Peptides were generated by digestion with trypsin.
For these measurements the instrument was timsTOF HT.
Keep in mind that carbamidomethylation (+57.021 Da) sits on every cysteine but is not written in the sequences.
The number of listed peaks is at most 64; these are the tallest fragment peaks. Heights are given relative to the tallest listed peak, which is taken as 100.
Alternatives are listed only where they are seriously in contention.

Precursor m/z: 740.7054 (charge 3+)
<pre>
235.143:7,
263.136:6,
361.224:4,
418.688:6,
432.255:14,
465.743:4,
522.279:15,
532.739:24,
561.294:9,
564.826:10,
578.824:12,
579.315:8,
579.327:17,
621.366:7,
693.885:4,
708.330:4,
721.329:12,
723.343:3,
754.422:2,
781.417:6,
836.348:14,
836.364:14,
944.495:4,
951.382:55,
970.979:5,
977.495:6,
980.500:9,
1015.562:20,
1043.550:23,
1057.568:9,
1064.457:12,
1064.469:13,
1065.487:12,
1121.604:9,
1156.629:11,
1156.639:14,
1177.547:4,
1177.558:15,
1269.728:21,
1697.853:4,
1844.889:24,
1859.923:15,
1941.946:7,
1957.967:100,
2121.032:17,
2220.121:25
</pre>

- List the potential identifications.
  VYIDRPEGILIDDCEAVSR - 99%

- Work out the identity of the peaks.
  y3 at 361.22 | y4 at 432.26 | y5 at 561.29 | y6 at 721.33 | y7 at 836.36 | y7^2 at 418.69 | y8 at 951.38 | y9 at 1064.47 | y9^2 at 532.74 | y10 at 1177.55 | y16 at 1844.89 | y17 at 1957.97 | y18 at 2121.03 | b2 at 263.14 | b8^2 at 465.74 | b9 at 1043.55 | b9^2 at 522.28 | b10 at 1156.64 | b10^2 at 578.82 | b11 at 1269.73 | b17-17 at 1941.95 | b17-18^2 at 970.98 | a2 at 235.14 | a9 at 1015.56 | b10^2+i at 579.33